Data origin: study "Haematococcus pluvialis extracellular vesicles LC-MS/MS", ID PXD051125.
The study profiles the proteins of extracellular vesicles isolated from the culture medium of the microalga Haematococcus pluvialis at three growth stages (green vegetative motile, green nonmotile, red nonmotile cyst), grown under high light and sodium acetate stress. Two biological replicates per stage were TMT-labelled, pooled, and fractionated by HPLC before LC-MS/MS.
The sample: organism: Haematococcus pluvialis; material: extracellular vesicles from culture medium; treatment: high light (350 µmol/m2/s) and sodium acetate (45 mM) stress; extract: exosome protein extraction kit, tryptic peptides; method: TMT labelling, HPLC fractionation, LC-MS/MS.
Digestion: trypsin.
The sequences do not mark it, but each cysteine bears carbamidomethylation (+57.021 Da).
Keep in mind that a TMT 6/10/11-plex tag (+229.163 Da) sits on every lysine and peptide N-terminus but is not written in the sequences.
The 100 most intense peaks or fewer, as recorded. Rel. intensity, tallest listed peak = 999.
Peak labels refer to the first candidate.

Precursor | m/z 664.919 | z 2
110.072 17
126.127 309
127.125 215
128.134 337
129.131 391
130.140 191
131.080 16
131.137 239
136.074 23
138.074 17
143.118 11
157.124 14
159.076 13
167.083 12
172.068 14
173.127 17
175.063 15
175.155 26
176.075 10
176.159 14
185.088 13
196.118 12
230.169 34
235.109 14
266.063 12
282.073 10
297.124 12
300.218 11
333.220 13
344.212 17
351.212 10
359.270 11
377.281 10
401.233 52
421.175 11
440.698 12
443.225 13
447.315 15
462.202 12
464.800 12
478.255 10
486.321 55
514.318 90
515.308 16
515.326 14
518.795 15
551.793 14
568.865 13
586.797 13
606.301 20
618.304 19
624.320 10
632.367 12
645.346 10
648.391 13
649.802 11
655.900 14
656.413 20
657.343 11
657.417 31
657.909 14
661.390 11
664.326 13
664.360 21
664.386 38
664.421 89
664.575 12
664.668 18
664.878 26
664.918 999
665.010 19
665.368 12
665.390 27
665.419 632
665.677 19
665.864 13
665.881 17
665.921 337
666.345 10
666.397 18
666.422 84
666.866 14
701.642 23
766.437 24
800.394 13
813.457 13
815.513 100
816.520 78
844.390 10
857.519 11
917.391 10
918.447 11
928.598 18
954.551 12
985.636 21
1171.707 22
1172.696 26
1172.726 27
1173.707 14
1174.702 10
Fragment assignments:
* 664.92 = parent^2
* 129.13 = reporter
* 128.13 = reporter
* 126.13 = reporter
* 131.14 = reporter
* 127.13 = reporter
* 130.14 = reporter
* 815.51 = y6
* 514.32 = b3
* 816.52 = y6 13C
* 486.32 = a3
* 401.23 = b2
* 230.17 = whole tag
* 985.64 = y8
* 656.41 = parent-NH3^2
* 928.60 = y7
* 344.21 = b1
* 447.32 = y2
* 515.33 = b3 13C
* 655.90 = parent-H2O^2
* 464.80 = y7^2
Match: NGLPSLAAK, highly likely
Elemental formula: C54[13C]8H107N13[15N]2O16 | Share of listed intensity explained: 58% | Bonds covered: 4 of 8 | From protein: Mitochondrial carrier protein (HaLaN_15380, A0A699ZI74)